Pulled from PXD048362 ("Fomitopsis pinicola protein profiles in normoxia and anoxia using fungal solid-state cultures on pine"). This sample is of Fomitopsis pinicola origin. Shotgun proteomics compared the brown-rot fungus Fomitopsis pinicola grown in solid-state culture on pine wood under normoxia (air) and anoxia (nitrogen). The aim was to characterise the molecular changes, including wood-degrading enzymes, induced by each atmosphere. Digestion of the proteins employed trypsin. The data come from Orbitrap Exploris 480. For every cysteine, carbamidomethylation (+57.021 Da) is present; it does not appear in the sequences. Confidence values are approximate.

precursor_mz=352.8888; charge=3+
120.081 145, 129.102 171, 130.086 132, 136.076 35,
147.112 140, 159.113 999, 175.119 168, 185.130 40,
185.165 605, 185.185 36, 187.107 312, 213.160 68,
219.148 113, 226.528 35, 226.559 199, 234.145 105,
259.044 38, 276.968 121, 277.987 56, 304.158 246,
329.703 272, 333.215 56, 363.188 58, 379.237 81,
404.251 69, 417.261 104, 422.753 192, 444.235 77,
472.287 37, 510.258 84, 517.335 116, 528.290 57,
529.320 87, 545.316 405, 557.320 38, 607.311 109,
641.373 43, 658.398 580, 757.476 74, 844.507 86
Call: LVSVIQNKR (0.99)
Intensity explained: 64% | Bonds covered: 7 of 8 | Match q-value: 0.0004 | Measured neutral mass: 1055.645 Da
Labelled peaks: 159.113: int VS-CO, 175.119: y1, 185.165: a2, 187.107: int VS, 213.160: b2, 329.703: y5²⁺, 379.237: y6²⁺, 417.261: y3, 422.753: y7²⁺, 472.287: y8²⁺, 528.290: y4-NH3, 545.316: y4, 641.373: y5-NH3, 658.398: y5, 757.476: y6, 844.507: y7